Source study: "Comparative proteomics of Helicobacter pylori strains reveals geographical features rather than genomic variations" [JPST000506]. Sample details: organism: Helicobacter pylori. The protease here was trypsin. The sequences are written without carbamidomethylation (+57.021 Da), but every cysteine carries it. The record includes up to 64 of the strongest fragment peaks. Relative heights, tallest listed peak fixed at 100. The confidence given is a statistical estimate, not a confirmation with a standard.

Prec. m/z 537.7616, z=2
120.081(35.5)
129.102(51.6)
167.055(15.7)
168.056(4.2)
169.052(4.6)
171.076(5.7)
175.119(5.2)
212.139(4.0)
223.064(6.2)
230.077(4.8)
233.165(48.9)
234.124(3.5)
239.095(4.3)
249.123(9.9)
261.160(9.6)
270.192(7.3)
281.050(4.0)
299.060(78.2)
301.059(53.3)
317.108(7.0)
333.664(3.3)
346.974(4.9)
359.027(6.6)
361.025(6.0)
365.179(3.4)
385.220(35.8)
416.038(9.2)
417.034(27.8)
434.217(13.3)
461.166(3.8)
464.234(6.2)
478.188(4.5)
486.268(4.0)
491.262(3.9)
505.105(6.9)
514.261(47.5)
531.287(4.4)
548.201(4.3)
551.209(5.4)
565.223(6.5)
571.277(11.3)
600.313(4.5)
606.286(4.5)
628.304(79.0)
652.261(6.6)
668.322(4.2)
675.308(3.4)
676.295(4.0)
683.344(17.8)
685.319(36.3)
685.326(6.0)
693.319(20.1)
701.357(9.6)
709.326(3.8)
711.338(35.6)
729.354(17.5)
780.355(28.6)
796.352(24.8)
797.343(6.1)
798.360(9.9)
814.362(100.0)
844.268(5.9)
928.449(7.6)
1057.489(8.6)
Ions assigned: y1 +R = 175.119; y3 +CV = 434.217; y4 +H = 571.277; y5 +N = 685.319; y6 +E = 814.362; y7++ +I = 464.234; b2 +FI = 261.160; y6-H2O = 796.352; y6-NH3 = 797.343; a2 = 233.165; Imm-F = 120.081
Proposed peptides:
1. FIENHCVR [firm, 99%]
Modified residues: only the fixed ones
Bonds covered: 6 of 7
Stretches of unproven order: C6-V7